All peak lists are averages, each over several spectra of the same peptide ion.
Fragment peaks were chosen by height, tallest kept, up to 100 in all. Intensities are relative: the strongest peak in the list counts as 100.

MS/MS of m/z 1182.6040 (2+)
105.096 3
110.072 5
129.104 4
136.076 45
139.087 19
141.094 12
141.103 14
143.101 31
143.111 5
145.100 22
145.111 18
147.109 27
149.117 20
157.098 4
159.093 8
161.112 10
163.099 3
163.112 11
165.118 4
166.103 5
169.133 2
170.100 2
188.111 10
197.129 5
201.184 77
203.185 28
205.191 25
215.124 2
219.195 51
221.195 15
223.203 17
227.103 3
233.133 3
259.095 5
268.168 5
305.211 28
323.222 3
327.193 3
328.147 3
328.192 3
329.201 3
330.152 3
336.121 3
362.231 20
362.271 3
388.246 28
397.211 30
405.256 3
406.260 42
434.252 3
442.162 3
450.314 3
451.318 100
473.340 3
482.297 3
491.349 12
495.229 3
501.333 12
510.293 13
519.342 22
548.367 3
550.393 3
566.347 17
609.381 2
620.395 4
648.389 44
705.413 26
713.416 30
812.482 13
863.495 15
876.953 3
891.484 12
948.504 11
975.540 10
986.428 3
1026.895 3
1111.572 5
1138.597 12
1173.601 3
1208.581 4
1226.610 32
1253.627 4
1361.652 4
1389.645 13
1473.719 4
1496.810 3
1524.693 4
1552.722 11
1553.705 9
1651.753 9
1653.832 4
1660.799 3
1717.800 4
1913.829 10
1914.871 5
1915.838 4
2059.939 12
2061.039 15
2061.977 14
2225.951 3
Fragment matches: [(136.076, "immonium Y"), (159.093, "immonium W"), (305.211, "intact tag"), (336.121, "internal-GYD"), (406.260, "b1"), (442.162, "internal-YDY"), (451.318, "y1"), (491.349, "a2"), (501.333, "b2-18"), (519.342, "b2"), (566.347, "y2"), (620.395, "a3"), (648.389, "b3"), (705.413, "b4"), (713.416, "y3"), (812.482, "y4"), (863.495, "a5"), (891.484, "b5"), (948.504, "b6"), (975.540, "y5"), (1111.572, "b7"), (1138.597, "y6"), (1173.601, "precursor-18(2+)"), (1208.581, "b8-18"), (1226.610, "b8"), (1253.627, "y7"), (1361.652, "a9"), (1389.645, "b9"), (1473.719, "y9"), (1552.722, "b10"), (1553.705, "b10 13C"), (1651.753, "b11")]
Ranking:
1. (itraq8)-TLEGWGYDYYVFDK(itraq8)	99%
Modified residues: an iTRAQ 8-plex tag on the N-terminus and an iTRAQ 8-plex tag on K14; Formula: C99[13C]14H158N22[15N]2O31; Monoisotopic mass: 2363.1935 Da; Explained intensity: 45%; Order not fixed by the main ion series: none

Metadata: The sample under study is from Escherichia coli. Fragmentation was carried out by HCD.